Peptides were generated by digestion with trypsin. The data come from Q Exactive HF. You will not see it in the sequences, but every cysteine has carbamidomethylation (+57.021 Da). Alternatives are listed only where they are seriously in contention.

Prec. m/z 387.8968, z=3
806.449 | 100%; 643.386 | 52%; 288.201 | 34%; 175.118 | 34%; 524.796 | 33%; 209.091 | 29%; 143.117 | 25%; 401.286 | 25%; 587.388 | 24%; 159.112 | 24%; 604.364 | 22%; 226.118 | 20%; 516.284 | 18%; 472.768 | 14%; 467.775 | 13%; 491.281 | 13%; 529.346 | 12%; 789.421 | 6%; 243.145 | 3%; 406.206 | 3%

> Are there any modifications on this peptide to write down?
Negative.

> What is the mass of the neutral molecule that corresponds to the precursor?
1160.669 Da. Working: subtract the proton mass 1.00728 from the m/z, then multiply by 3.

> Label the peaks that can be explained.
y1 (175.118); int. NK (243.145); y2 (288.201); y3 (401.286); int. NKY (406.206); y7 2+ (467.775); y8-NH3 2+ (516.284); y8 2+ (524.796); y4 (529.346); y5 (643.386); y6-NH3 (789.421); y6 (806.449)

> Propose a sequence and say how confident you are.
INKYNQLLR, 0.99

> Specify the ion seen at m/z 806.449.
The ion y6 accounts for m/z 806.449: the last 6 residues (YNQLLR), charge 1+.

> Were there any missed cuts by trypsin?
1; cleavage was missed after K3.

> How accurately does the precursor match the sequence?
That is an error of +1.7 ppm, since the calculated m/z is 387.8961.